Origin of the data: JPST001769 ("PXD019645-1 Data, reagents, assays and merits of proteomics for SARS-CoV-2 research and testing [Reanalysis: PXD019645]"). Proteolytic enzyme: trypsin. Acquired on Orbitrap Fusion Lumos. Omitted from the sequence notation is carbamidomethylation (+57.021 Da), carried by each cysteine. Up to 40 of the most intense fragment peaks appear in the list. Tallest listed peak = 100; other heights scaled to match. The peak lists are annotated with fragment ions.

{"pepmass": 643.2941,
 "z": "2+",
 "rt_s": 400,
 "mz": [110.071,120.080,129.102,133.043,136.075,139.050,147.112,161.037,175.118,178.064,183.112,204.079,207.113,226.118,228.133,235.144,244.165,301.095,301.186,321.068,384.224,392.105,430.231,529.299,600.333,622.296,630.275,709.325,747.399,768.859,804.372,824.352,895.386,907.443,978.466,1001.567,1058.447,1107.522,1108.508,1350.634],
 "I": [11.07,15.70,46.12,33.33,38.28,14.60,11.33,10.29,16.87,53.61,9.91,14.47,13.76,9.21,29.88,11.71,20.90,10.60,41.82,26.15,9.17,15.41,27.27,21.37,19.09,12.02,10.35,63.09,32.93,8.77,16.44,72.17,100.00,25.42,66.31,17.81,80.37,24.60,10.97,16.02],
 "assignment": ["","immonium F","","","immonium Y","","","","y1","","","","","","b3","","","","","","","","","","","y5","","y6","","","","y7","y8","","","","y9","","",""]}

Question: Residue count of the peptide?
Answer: 12 amino acid residues.

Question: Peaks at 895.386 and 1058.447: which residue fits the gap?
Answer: Here the gap is 163.061, a match for tyrosine (Y) with its residue mass of 163.063.

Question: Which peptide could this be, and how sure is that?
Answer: GAVYADSGNFER (almost certain, 99%)